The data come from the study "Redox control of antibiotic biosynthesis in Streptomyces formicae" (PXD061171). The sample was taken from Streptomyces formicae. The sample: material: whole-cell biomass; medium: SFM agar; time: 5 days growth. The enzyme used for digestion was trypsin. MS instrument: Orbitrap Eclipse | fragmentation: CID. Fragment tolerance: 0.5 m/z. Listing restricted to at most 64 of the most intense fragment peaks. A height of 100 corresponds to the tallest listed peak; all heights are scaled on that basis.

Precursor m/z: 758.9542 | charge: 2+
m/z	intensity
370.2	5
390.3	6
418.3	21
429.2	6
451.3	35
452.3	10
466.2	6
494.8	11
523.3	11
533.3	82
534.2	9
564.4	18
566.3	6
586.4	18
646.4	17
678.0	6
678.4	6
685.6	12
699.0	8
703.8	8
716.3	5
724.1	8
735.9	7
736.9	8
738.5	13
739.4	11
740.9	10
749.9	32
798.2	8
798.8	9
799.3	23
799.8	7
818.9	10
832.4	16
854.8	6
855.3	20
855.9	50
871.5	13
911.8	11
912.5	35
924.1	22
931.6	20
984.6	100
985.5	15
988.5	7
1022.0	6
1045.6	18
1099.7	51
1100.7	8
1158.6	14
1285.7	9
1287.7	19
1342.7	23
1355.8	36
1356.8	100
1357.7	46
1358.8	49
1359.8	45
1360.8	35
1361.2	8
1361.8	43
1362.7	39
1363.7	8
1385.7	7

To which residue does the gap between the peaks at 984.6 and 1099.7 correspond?
Spacing 115.1 -> aspartate (D), residue mass 115.0.

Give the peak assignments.
586.4 -> y6, 871.5 -> y9 +DAV, 984.6 -> y10 +L, 1099.7 -> y11 +D, 418.3 -> b1 +(+304.21)-L, 533.3 -> b2 +D, 646.4 -> b3 +L, 832.4 -> b5 +DA, 931.6 -> b6 +V, 988.5 -> b7 +G, 1045.6 -> b8 +G, 1158.6 -> b9 +I, 1342.7 -> b11 +LA, 738.5 -> y8-H2O, 390.3 -> a1, 749.9 -> parent-H2O++, 534.2 -> b2 isotope, 985.5 -> y10 isotope, 1100.7 -> y11 isotope

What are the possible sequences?
(+304.21)-LDLDAVGGILAR
Probability: 99%

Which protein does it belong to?
ATP-dependent 6-phosphofructokinase (pfkA, A0A291Q1J8), residues 52 to 63.

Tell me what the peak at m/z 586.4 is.
The peak at m/z 586.4 comes from y6, that is, the last 6 residues (GGILAR), charge 1+.

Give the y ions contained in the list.
y6, y9, y10 and y11.